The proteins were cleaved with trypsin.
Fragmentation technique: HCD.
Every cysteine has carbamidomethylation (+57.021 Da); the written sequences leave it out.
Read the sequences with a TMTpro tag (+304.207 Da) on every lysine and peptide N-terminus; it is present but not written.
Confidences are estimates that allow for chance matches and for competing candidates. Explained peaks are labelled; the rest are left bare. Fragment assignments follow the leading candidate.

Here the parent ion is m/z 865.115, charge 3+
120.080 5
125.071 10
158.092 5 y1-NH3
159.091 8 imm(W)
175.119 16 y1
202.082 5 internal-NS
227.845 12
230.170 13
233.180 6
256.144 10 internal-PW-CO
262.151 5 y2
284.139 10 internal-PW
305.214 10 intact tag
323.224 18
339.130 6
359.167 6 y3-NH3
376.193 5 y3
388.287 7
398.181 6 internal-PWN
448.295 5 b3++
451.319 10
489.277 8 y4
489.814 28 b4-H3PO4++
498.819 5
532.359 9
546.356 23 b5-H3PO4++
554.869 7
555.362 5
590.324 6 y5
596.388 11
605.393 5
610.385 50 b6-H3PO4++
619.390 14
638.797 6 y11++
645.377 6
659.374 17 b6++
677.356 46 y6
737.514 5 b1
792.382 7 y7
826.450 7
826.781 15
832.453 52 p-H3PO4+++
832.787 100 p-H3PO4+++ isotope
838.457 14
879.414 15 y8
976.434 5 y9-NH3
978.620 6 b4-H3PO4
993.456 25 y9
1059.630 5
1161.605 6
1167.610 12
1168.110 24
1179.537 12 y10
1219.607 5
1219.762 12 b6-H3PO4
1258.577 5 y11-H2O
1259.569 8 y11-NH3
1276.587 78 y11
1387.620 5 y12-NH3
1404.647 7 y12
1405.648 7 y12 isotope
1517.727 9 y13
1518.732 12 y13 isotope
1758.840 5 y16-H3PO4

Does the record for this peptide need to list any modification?
Yes, namely phosphorylation on T4.

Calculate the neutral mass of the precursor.
The value is 2592.323 Da, the product of (m/z − 1.00728) and 3.

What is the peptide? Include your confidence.
KTGT(+79.97)LQPWNSDSTLNSR
Reliability: good, 95%

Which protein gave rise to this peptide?
Rac GTPase-activating protein 1 (RACGAP1, Q9H0H5), residues 248 to 264.